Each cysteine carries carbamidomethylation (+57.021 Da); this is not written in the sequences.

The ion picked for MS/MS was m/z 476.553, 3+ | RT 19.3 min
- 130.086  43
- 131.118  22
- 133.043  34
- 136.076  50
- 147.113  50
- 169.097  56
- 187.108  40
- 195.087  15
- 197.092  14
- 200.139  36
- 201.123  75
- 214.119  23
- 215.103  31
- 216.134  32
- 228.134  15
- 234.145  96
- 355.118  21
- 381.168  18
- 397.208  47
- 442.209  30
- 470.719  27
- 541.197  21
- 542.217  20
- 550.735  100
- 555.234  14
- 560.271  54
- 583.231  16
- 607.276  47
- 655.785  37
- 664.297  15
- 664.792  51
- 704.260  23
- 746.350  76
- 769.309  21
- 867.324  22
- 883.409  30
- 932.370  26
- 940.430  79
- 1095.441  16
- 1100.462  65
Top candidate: VN(+0.98)LCGHWYYSK
ID confidence: very likely, 95%
Modifications: deamidation on N2 | Calculated monoisotopic mass: 1426.6340 Da | Matched intensity: 75% | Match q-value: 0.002 | Source protein: ADAMTS-like protein 2 (Adamtsl2, Q7TSK7) | Precursor neutral mass: 1426.637 Da
Labelled peaks: {"550.74": "y8++", "234.15": "y2", "940.43": "y7", "746.35": "y5", "1100.46": "y8", "560.27": "y4", "664.79": "y10++", "136.08": "imm(Y)", "147.11": "y1", "607.28": "y9++", "397.21": "y3", "130.09": "y1-NH3", "187.11": "a2", "655.79": "y10-H2O++", "133.04": "imm(C(cam))", "216.13": "y2-H2O", "215.10": "b2", "442.21": "y6++", "883.41": "y6", "470.72": "y7++", "355.12": "CGH internal", "541.20": "CGHW internal", "542.22": "y8-NH3++", "381.17": "GHW internal", "195.09": "GH internal", "197.09": "b2-H2O"}

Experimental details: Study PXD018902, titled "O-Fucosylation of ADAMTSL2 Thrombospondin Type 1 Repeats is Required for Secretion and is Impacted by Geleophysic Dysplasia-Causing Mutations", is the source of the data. The sample analysed here came from Mus musculus. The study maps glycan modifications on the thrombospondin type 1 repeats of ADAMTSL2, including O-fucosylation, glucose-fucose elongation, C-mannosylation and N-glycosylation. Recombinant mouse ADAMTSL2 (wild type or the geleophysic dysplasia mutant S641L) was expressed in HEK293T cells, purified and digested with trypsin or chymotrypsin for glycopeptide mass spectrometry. Recorded for this sample: strain: HEK293T (expression host); material: purified recombinant ADAMTSL2-Myc-6xHis protein. The protease here was trypsin. Setup: Q Exactive, HCD.